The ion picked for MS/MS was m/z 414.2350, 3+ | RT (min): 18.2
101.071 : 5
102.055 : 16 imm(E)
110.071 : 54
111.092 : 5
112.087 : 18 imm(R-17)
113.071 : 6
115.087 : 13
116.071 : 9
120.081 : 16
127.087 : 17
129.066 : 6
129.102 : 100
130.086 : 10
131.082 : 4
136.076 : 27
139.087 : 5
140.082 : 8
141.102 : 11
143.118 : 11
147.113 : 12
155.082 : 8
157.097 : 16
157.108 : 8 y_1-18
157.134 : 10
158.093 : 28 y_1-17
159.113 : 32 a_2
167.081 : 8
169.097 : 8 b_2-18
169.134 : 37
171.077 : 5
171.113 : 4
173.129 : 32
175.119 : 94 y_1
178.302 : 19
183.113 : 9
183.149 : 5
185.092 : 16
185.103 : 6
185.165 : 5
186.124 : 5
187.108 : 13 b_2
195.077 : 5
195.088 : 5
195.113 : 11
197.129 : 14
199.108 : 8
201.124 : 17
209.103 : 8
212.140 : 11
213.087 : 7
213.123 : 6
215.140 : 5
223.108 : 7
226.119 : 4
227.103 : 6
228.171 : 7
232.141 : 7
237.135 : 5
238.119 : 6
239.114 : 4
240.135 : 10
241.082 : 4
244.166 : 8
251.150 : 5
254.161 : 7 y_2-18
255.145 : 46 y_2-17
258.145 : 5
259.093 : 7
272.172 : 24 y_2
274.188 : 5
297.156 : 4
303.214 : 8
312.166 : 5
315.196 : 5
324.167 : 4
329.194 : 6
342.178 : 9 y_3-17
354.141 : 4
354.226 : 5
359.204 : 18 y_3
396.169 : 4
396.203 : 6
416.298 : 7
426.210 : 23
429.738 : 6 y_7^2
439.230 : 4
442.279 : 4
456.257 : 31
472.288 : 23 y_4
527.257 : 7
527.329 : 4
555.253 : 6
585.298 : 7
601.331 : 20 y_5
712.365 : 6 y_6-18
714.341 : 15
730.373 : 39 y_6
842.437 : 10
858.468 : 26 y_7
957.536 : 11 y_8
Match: VSPVKEELSPR
Est. probability: 0.99
Formula: C54H93N15O18 | Calculated monoisotopic mass: 1239.6823 Da | Error: +0.7 ppm | Explained intensity: 34% | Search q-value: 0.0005 | Species: Scylla paramamosain | Measured neutral mass: 1239.683 Da | Residues whose order the peaks leave open: V1-S2

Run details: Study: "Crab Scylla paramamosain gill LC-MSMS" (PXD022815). The sample derives from Scylla paramamosain. Digestion was done with trypsin. MS2 spectra: HCD, acquired on Orbitrap Fusion Lumos.